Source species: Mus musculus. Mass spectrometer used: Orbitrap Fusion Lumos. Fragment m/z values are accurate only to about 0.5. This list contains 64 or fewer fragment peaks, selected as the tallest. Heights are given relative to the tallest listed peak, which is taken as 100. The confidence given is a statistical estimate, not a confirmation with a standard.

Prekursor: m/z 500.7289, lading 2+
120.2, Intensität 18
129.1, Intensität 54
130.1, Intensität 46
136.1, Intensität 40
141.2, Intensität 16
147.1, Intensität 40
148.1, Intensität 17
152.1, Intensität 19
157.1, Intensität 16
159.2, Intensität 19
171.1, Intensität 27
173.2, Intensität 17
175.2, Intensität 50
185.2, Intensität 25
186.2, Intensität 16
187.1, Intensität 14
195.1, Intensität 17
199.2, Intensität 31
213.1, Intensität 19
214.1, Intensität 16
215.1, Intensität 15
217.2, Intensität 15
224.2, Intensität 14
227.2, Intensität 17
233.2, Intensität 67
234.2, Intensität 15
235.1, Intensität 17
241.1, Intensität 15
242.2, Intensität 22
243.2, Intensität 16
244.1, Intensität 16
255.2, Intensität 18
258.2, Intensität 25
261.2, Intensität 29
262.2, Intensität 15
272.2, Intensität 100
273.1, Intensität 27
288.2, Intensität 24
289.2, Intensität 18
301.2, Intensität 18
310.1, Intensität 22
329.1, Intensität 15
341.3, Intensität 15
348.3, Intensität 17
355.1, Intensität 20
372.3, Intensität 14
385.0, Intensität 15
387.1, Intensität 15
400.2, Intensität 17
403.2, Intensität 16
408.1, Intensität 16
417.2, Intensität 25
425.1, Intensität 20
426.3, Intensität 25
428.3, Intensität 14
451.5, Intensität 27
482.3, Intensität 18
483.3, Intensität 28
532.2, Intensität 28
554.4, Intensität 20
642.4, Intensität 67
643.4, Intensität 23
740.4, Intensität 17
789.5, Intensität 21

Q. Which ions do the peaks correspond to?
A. 175.2 (y(1)), 272.2 (y(2)), 740.4 (y(6)), 261.2 (b(2)), 348.3 (b(3)), 157.1 (y(1)-H2O), 255.2 (y(2)-NH3), 355.1 (y(3)-H3PO4), 426.3 (y(4)-H3PO4), 642.4 (y(6)-H3PO4), 789.5 (y(7)-H3PO4), 233.2 (a(2)), 120.2 (Imm-F), 643.4 (y(6)-H3PO4 isotope)

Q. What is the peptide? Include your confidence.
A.
1) IFSEAT[Phospho]PR - secure